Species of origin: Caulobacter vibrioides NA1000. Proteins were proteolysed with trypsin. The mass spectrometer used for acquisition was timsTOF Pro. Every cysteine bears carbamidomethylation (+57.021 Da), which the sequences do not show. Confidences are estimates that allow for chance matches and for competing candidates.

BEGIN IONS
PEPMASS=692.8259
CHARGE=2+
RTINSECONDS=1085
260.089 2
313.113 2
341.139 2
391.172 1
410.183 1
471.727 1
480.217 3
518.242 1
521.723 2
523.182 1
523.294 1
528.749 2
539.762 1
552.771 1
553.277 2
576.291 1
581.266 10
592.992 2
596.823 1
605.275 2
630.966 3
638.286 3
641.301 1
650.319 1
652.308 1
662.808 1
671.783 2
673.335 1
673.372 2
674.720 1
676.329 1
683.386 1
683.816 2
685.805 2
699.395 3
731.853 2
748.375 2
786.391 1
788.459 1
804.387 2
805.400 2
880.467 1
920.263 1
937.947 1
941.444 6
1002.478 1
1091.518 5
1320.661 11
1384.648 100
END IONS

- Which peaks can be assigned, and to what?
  {"480.217": "y4", "650.319": "y6", "804.387": "y8", "941.444": "y9", "260.089": "b3", "581.266": "b6", "638.286": "b7", "1091.518": "b12", "391.172": "y3-H2O", "786.391": "y8-H2O", "313.113": "b4-H2O", "683.816": "parent-H2O(2+)", "1384.648": "parent"}

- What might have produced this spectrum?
  SDGALHGPGIADM(+15.99)K
Conf.: 99%
Other possibilities: none

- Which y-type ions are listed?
  y4, y6, y8 and y9.